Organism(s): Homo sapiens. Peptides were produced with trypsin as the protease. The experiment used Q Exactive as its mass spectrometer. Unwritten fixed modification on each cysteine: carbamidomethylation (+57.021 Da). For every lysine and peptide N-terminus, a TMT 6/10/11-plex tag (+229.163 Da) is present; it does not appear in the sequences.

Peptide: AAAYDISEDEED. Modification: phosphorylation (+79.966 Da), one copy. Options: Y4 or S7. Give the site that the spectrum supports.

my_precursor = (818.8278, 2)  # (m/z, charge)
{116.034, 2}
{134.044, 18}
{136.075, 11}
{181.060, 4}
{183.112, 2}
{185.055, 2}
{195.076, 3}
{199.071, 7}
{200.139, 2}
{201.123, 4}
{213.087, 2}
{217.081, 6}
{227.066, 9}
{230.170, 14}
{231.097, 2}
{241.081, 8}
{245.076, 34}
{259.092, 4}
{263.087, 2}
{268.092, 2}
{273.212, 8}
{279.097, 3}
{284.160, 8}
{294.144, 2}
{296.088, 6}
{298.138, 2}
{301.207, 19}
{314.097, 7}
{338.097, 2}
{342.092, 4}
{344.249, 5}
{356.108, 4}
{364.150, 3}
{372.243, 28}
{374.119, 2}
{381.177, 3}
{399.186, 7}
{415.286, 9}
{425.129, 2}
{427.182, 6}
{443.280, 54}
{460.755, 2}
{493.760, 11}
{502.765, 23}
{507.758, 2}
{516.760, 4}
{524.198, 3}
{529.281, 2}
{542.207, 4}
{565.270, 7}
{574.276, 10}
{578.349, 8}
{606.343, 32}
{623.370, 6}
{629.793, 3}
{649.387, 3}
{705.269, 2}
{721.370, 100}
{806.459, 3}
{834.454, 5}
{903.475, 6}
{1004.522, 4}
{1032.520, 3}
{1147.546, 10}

Modification site S7, peptide AAAYDIS[Phospho]EDEED. It is S7, and not Y4, that fits b4 at 606.343, b5 at 721.370 and b6 at 834.454.

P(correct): 99%
Peak assignments: b5 721.370; b3 443.280; y2-H2O 245.076; b4 606.343; b2 372.243; b1 301.207; y1 134.044; intact tag 230.170; imm Y 136.075; b9-H3PO4 1147.546; a3 415.286; a1 273.212; EE-H2O internal 241.081; a4 578.349; b7-H3PO4 903.475; a2 344.249; b6 834.454; EE internal 259.092; b8-H3PO4 1032.520; YD internal 279.097; a6 806.459; y2 263.087; y3-H2O 374.119; y1-H2O 116.034; EE-CO internal 231.097